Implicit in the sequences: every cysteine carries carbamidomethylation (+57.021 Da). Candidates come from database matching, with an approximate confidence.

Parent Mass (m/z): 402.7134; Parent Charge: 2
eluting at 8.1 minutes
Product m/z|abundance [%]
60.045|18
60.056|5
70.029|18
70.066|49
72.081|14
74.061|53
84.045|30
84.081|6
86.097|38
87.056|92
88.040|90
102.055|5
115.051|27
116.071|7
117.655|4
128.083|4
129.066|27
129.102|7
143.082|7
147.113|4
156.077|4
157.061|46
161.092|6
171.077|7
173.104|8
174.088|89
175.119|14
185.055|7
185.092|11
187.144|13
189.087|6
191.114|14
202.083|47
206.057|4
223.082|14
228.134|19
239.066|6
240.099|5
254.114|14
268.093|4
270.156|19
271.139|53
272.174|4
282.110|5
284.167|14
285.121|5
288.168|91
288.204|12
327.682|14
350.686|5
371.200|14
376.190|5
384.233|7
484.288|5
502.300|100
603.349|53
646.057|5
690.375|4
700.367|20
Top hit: NSTTLP(ox)R
Chance of being right: 70%
Competing matches: something unlisted - 30%
Peak labels: [(175.119, "y1"), (288.168, "y2"), (502.300, "y4"), (603.349, "y5"), (690.375, "y6"), (202.083, "b2"), (270.156, "y2-H2O"), (271.139, "y2-NH3"), (484.288, "y4-H2O"), (185.055, "b2-NH3"), (285.121, "b3-H2O"), (87.056, "a1"), (174.088, "a2"), (161.092, "internal ST-CO"), (171.077, "internal ST-H2O"), (189.087, "internal ST"), (60.045, "immonium S"), (70.066, "immonium P"), (74.061, "immonium T"), (86.097, "immonium L/I")]

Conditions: Source species: Homo sapiens. Experimental condition: strain: HEK293; material: immunoprecipitated Myc-VASP gel band; genotype: overexpression of Myc-tagged human VASP; treatment: MG-132; dose: 10 µM; time: 1 h; extract: Myc immunoprecipitation. The proteins were cleaved with trypsin. Note that the data were acquired on Q Exactive HF with HCD fragmentation.